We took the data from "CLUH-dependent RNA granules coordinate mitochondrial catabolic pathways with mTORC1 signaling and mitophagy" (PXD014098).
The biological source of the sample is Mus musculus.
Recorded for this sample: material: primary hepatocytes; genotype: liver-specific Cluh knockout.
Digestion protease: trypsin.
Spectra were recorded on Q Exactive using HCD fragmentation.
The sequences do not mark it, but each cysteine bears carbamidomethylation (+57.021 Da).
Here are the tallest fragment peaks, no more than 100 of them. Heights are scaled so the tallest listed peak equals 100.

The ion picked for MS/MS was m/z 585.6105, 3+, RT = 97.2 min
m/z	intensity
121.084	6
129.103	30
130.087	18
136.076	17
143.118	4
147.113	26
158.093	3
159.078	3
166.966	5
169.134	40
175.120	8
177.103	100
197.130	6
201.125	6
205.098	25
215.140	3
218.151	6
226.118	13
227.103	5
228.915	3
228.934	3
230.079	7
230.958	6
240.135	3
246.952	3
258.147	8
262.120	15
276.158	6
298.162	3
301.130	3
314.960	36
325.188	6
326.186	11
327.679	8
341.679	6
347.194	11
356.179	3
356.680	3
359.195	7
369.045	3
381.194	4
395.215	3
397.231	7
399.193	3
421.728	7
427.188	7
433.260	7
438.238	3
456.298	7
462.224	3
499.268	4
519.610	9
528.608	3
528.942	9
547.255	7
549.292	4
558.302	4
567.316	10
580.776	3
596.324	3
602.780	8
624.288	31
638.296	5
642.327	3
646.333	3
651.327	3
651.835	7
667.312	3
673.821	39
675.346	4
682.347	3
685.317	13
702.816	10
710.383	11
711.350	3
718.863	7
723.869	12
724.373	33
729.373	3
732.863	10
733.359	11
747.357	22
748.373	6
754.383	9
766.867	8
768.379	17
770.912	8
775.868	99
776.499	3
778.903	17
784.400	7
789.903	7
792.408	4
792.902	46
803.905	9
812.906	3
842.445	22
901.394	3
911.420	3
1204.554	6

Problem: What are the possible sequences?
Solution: {"GFGFVSFERHEDAQ[Deamidated]K": "99%"}

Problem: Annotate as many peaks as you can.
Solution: 129.103 -> y1-H2O; 130.087 -> y1-NH3; 147.113 -> y1; 177.103 -> a2; 205.098 -> b2; 258.147 -> y2-H2O; 262.120 -> b3; 276.158 -> y2; 347.194 -> y3; 462.224 -> y4; 580.776 -> y9++; 624.288 -> y10++; 638.296 -> b11-H2O++; 673.821 -> y11++; 747.357 -> y12++; 766.867 -> y13-H2O++; 775.868 -> y13++